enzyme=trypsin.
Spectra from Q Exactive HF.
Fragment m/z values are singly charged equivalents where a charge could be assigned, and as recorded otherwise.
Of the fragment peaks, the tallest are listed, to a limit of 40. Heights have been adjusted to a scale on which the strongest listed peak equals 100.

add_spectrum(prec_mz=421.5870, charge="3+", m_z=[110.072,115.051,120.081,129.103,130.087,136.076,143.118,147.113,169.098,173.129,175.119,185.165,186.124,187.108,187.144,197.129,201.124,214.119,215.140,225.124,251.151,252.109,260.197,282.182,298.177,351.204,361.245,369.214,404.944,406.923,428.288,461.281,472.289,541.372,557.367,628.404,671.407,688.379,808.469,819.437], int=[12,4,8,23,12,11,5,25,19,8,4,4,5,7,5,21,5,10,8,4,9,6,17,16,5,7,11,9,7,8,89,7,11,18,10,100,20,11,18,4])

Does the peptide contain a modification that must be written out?
None.

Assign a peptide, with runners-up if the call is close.
ELVLHNPVTLK, probability 99%

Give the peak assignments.
- 147.11: y(1)
- 129.10: y(1)-H2O
- 671.41: y(6)
- 808.47: y(7)
- 260.20: y(2)
- 110.07: imm(H)
- 130.09: y(1)-NH3
- 688.38: b(6)-H2O
- 361.25: y(3)
- 557.37: y(5)
- 215.14: a(2)
- 461.28: y(8) 2+
- 298.18: int. PVT
- 225.12: b(2)-H2O

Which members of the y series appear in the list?
y1, y2, y3, y5, y6, y7 and y8.

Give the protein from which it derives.
Probable ATP-dependent RNA helicase DDX56 (Ddx56, Q9D0R4), residues 209 to 219.